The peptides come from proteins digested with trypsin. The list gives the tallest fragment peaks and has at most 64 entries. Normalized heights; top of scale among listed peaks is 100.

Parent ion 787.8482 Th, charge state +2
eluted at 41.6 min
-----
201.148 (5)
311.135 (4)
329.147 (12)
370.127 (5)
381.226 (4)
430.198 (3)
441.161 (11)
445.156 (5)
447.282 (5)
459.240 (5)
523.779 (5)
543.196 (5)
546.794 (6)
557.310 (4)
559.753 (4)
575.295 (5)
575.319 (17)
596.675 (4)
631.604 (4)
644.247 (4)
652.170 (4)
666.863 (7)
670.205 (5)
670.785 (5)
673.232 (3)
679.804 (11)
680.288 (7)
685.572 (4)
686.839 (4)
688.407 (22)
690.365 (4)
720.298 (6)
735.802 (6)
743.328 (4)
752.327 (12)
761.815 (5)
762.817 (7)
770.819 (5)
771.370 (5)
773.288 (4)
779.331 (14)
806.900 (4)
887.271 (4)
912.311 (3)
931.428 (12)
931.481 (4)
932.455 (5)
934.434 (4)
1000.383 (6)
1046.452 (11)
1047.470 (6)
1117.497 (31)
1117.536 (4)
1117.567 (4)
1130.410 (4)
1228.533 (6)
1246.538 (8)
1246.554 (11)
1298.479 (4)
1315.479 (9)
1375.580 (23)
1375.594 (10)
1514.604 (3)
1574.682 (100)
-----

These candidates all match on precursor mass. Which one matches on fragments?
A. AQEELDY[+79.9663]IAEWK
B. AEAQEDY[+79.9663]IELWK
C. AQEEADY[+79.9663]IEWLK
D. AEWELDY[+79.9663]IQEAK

Answer: C
Count of matched b and y ions: 5 for A, 8 for B, 13 for C and 1 for D.

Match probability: 0.99
Ion assignments: precursor = 1574.682, y8 = 1117.497, y10 = 1375.580, y5 = 688.407, y4 = 575.319, precursor-NH3++ = 779.331, y11++ = 752.327, b3 = 329.147, y6 = 931.428, b4-NH3 = 441.161, y7 = 1046.452, b10 = 1315.479, y9 = 1246.538, y9-H2O = 1228.533, b8 = 1000.383, int(EEAD) = 445.156, b7 = 887.271, b6 = 644.247, b10-NH3 = 1298.479, y4-H2O = 557.310, y11-H2O++ = 743.328, b3-H2O = 311.135